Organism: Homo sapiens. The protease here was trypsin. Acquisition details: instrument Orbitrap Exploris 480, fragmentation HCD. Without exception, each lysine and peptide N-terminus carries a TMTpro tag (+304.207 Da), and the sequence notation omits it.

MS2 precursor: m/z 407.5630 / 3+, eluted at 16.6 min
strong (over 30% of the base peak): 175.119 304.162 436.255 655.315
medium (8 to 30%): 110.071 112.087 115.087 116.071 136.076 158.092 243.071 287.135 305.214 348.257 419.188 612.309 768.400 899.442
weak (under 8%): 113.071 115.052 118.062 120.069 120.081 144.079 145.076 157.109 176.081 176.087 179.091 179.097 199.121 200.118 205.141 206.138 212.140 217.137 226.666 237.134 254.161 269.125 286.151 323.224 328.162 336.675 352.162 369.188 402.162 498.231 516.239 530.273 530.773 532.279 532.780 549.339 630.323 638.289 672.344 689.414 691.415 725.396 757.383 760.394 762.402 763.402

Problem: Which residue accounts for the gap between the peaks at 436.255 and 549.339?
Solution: A difference of 113.084 is observed; it matches leucine or isoleucine (L/I), residue mass 113.084.

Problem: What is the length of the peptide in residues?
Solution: 7 amino acid residues.

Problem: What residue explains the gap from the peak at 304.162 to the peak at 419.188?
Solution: Subtraction gives 115.026, which matches the residue mass of aspartate (D) (115.027).

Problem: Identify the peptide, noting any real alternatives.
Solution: MLPRDER
Probability: 0.99

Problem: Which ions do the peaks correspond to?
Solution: 304.162 y(2) | 175.119 y(1) | 655.315 y(5)-NH3 | 436.255 b(1) | 305.214 intact tag | 112.087 immonium R-NH3 | 768.400 y(6)-NH3 | 419.188 y(3) | 287.135 y(2)-NH3 | 158.092 y(1)-NH3 | 328.162 y(5)-NH3^2+ | 286.151 y(2)-H2O | 549.339 b(2) | 402.162 y(3)-NH3 | 336.675 y(5)^2+ | 672.344 y(5) | 498.231 int(PRDE) | 157.109 y(1)-H2O | 369.188 int(PRD) | 254.161 int(PR)

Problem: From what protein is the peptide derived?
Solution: Reticulocalbin-1 (RCN1, Q15293), residues 167 to 173.

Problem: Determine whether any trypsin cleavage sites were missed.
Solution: 1 skipped, after R4.